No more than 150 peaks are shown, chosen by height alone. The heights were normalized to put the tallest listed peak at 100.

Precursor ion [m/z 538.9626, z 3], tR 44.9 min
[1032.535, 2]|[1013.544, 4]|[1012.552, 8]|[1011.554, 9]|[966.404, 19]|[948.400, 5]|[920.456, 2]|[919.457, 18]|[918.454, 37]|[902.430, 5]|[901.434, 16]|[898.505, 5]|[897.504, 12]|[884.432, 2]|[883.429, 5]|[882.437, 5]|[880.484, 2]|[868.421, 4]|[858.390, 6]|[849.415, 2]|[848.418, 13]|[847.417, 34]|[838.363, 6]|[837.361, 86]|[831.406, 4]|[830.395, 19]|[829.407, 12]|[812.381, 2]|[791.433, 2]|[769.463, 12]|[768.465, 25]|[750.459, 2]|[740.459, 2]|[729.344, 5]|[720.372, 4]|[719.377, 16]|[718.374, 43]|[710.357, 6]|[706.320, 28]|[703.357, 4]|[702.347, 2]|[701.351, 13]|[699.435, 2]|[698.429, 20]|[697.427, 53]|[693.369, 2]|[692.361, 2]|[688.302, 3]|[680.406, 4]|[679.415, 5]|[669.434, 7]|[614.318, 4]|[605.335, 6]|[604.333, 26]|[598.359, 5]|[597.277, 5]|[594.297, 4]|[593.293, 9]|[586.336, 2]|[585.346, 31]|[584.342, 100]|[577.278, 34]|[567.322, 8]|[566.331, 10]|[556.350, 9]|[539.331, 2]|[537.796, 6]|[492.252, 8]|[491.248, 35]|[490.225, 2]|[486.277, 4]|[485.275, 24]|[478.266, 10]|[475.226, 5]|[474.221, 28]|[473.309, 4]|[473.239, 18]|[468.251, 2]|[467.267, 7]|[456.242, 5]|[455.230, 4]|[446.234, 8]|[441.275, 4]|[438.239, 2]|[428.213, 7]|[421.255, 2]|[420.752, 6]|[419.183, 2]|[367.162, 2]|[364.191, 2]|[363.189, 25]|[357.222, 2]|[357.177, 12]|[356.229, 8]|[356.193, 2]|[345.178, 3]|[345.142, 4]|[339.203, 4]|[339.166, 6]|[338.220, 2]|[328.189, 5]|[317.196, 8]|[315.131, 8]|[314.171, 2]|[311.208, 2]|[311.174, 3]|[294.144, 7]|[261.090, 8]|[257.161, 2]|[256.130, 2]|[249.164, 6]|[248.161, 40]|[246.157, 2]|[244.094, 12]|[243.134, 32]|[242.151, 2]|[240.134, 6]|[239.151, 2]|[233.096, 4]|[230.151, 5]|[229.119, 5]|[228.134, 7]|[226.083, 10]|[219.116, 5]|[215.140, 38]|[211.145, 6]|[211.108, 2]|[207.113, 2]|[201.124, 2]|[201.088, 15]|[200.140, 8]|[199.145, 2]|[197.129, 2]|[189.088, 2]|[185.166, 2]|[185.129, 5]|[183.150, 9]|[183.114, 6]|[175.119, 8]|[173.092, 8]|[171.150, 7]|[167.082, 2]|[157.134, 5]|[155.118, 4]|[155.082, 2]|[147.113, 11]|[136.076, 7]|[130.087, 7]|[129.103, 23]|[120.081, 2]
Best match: KQVEVLAENIQDTK
Confidence: near certain
Elemental formula: C69H119N19O25 | Theoretical neutral mass: 1613.8625 Da | Matched intensity: 67% | Bonds covered: 12 of 13 | From protein: ATPase family AAA domain-containing protein 5 (ATAD5, Q96QE3) | Position in protein: 163-176 | Taxon: Homo sapiens
Fragment assignments: y1 = 147.113 | y2 = 248.161 | y3 = 363.189 | y4 = 491.248 | y5 = 604.333 | y6 = 718.374 | y7 = 847.417 | y8 = 918.454 | b2 = 257.161 | b3 = 356.229 | b4 = 485.275 | b5 = 584.342 | b6 = 697.427 | b7 = 768.465 | b8 = 897.504 | b9 = 1011.554 | y1-H2O = 129.103 | y1-NH3 = 130.087 | y2-H2O = 230.151 | y3-H2O = 345.178 | y3-H2O(2+) = 173.092 | y4-H2O = 473.239 | y4-NH3 = 474.221 | y6-NH3 = 701.351 | y7-H2O = 829.407 | y7-NH3 = 830.395 | y8-NH3 = 901.434 | b2-H2O = 239.151 | b2-NH3 = 240.134 | b3-H2O = 338.220 | b3-NH3 = 339.203 | b4-H2O = 467.267 | b4-NH3 = 468.251 | b5-H2O = 566.331 | b6-H2O = 679.415 | b6-NH3 = 680.406 | b7-H2O = 750.459 | b8-NH3 = 880.484 | a5 = 556.350 | a6 = 669.434 | int LA-CO = 157.134 | int LA = 185.129 | int QV-CO = 200.140 | int AE = 201.088 | int VE-CO = 201.124 | int VE-H2O = 211.108 | int EN-H2O = 226.083 | int QV = 228.134 | int VE = 229.119 | int IQ = 242.151 | int EN = 244.094 | int LAE = 314.171 | int AEN = 315.131 | int VEV = 328.189 | int QVE-H2O = 339.166 | int QDT = 345.142 | int NIQ = 356.193 | int QVE = 357.177 | int LAEN = 428.213 | int VEVL = 441.275 | y2+i = 249.164 | y3+i = 364.191 | y4-NH3+i = 475.226 | b4+i = 486.277 | y4+i = 492.252 | b5+i = 585.346 | y5+i = 605.335 | b6+i = 698.429 | b6+2i = 699.435 | y6+i = 719.377 | b7+i = 769.463 | y7-NH3+i = 831.406 | y7+i = 848.418 | y7+2i = 849.415 | b8+i = 898.505 | y8-NH3+i = 902.430 | y8+i = 919.457 | y8+2i = 920.456 | b9+i = 1012.552

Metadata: Sample source (organism): Homo sapiens. Sample conditions: treatment: SP1 motif DNA; method: label-free; digestion: trypsin and LysC. Protein cleavage by trypsin. Spectra were acquired by HCD fragmentation.